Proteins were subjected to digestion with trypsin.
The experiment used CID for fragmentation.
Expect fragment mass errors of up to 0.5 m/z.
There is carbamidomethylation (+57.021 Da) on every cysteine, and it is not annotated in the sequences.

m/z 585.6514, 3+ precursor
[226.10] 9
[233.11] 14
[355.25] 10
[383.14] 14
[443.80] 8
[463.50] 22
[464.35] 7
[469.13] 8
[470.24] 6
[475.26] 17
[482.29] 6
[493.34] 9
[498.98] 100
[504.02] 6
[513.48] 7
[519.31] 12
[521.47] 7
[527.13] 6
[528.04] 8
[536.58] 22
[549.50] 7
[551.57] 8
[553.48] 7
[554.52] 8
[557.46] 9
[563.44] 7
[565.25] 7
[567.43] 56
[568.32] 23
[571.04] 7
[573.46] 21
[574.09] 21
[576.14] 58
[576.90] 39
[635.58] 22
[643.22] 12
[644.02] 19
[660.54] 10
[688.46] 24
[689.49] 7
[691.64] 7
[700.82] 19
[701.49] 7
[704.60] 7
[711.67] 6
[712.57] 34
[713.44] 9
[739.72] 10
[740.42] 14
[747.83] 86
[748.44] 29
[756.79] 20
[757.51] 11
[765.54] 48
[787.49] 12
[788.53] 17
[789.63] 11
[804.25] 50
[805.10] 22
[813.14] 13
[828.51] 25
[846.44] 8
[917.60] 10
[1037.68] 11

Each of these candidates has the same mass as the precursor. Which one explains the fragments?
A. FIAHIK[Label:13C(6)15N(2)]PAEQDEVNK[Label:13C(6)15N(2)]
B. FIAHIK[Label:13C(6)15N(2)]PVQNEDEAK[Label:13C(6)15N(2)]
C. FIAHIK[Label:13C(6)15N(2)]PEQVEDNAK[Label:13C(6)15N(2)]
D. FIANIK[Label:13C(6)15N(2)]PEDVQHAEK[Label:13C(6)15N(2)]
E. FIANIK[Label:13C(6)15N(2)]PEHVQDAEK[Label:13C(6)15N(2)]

Best fit: B

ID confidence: secure, 99%
Peak assignments:
- 226.10: y2
- 355.25: y3
- 1037.68: y9
- 519.31: y9^2
- 644.02: y11^2
- 712.57: y12^2
- 747.83: y13^2
- 498.98: y13^3
- 804.25: y14^2
- 469.13: b4
- 700.82: b12^2
- 765.54: b13^2
- 233.11: a2